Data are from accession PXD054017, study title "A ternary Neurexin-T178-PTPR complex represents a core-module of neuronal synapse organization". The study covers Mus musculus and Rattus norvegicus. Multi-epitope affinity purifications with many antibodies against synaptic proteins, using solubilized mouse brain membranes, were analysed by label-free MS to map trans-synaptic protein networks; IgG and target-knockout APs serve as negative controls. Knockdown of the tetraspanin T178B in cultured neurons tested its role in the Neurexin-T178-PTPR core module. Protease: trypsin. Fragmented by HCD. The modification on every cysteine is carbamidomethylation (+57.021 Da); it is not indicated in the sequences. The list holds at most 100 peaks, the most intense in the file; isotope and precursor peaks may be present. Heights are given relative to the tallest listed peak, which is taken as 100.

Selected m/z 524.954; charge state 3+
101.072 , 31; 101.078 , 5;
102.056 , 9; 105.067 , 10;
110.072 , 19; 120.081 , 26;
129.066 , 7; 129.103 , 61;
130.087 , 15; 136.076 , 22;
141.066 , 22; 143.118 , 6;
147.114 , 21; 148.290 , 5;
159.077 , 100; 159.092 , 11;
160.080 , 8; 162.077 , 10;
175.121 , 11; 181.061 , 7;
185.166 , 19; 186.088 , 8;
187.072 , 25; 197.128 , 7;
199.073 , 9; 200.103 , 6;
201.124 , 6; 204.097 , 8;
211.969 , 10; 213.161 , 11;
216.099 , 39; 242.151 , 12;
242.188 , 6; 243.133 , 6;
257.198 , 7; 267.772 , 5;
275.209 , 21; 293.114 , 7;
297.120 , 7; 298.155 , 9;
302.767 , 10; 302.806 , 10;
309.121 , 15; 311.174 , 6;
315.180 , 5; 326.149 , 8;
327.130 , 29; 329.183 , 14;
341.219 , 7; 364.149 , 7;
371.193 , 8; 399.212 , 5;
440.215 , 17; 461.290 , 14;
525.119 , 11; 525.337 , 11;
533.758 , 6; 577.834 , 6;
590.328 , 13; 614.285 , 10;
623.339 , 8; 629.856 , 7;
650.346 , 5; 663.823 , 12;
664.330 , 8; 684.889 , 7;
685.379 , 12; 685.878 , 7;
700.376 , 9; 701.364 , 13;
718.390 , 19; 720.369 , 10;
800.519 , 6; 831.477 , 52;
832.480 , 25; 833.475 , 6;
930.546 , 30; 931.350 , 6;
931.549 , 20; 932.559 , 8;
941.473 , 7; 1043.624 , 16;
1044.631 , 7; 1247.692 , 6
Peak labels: 147.11 -> y1, 275.21 -> y2, 461.29 -> y3, 590.33 -> y4, 718.39 -> y5, 831.48 -> y6, 930.55 -> y7, 1043.62 -> y8, 187.07 -> b2, 129.10 -> y1-H2O, 130.09 -> y1-NH3, 257.20 -> y2-H2O, 700.38 -> y5-H2O, 701.36 -> y5-NH3, 577.83 -> y9-NH3++, 684.89 -> y11-H2O++, 685.38 -> y11-NH3++, 297.12 -> b3-H2O, 159.08 -> a2, 311.17 -> internal SQL-H2O, 329.18 -> internal SQL, 341.22 -> internal QLV, 371.19 -> internal LQE, 101.07 -> imm Q, 102.06 -> imm E, 159.09 -> imm W, 160.08 -> a2 isotope, 685.88 -> y11-NH3++ isotope, 832.48 -> y6 isotope, 931.55 -> y7 isotope, 932.56 -> y7 2nd isotope, 1044.63 -> y8 isotope
Top candidate: DAQSQLVLQEWKK
Est. probability: 0.99
Formula: C70H113N19O22
Calculated monoisotopic mass: 1571.8308 Da
Intensity explained: 53%
Order taken from the database: D1-A2, Q3-Q5